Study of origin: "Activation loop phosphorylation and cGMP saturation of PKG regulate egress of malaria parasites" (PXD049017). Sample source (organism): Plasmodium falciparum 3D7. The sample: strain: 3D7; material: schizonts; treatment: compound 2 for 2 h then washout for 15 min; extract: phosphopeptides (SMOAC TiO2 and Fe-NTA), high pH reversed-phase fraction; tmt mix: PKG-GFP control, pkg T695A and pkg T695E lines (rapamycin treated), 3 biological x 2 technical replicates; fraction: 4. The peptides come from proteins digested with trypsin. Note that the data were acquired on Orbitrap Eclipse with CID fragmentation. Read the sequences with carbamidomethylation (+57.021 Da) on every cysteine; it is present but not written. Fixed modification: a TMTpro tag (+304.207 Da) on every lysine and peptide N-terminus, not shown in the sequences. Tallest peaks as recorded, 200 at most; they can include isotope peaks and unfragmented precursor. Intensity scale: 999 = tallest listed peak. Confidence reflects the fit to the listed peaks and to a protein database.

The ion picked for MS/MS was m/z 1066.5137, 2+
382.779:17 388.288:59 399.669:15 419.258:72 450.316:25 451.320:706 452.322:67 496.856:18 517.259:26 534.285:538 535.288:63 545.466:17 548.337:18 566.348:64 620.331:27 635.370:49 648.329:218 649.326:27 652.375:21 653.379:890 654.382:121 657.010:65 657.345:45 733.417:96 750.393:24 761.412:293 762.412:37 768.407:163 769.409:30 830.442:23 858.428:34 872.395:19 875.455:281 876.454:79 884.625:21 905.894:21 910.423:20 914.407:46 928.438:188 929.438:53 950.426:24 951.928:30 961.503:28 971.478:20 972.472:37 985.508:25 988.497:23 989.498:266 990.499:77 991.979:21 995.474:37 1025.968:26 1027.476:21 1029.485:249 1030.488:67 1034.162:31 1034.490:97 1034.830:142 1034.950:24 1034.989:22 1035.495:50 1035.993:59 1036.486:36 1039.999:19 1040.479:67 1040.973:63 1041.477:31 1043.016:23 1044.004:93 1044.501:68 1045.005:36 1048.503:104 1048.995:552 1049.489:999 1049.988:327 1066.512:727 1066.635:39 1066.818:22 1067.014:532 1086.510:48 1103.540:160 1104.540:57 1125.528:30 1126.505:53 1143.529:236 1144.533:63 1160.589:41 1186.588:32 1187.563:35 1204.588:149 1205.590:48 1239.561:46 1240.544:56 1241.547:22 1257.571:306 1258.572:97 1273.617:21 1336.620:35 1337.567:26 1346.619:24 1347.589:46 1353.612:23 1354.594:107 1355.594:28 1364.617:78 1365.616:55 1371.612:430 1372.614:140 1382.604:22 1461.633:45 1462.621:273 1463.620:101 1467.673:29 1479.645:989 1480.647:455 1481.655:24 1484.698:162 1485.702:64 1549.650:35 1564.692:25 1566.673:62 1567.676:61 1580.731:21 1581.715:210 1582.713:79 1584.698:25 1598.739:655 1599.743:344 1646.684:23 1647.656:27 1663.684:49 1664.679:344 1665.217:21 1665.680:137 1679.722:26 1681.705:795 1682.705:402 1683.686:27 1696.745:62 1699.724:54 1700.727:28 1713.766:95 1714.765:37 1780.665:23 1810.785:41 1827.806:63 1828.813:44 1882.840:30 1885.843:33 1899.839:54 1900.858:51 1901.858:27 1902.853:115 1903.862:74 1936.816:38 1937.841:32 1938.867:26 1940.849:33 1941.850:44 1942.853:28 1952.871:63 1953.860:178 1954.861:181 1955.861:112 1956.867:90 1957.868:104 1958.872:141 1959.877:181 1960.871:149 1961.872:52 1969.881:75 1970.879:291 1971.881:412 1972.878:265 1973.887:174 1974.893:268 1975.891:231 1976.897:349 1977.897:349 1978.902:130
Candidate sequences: {"NDNLNNNTCDSDK": "99%"}
Modified residues: only the fixed ones | Molecular formula: C72[13C]14H140N22[15N]4O34S | Calculated monoisotopic mass: 2131.0097 Da | Cleavages seen: 12 of 12 | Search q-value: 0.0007 | Protein's organism: Plasmodium falciparum | Measured neutral mass: 2131.013 Da
Fragment annotation:
419.26	b1
451.32	y1
452.32	y1 isotope
517.26	b2-17
534.29	b2
535.29	b2 isotope
548.34	y2-18
566.35	y2
620.33	a3
635.37	y3-18
648.33	b3
653.38	y3
654.38	y3 isotope
733.42	a4
750.39	y4-18
761.41	b4
762.41	b4 isotope
768.41	y4
769.41	y4 isotope
858.43	b5-17
875.46	b5
876.45	b5 isotope
910.42	y5-18
928.44	y5
929.44	y5 isotope
961.50	a6
972.47	b6-17
989.50	b6
990.50	b6 isotope
1029.49	y6
1030.49	y6 isotope
1066.51	p^2
1067.01	p^2 isotope
1086.51	b7-17
1103.54	b7
1104.54	b7 isotope
1126.51	y7-17
1143.53	y7
1144.53	y7 isotope
1186.59	b8-18
1187.56	b8-17
1204.59	b8
1205.59	b8 isotope
1239.56	y8-18
1240.54	y8-17
1241.55	y8-17 isotope
1257.57	y8
1258.57	y8 isotope
1336.62	a9
1346.62	b9-18
1347.59	b9-17
1353.61	y9-18
1354.59	y9-17
1355.59	y9-17 isotope
1364.62	b9
1365.62	b9 isotope
1371.61	y9
1372.61	y9 isotope
1461.63	b10-18
1462.62	b10-17
1463.62	b10-17 isotope
1467.67	y10-17
1479.65	b10
1480.65	b10 isotope
1481.66	b10 2nd isotope
1484.70	y10
1485.70	y10 isotope
1549.65	b11-17
1566.67	b11
1567.68	b11 isotope
1580.73	y11-18
1581.72	y11-17
1582.71	y11-17 isotope
1598.74	y11
1599.74	y11 isotope
1663.68	b12-18
1664.68	b12-17
1665.68	b12-17 isotope
1681.71	b12
1682.71	b12 isotope
1696.75	y12-17
1713.77	y12
1714.77	y12 isotope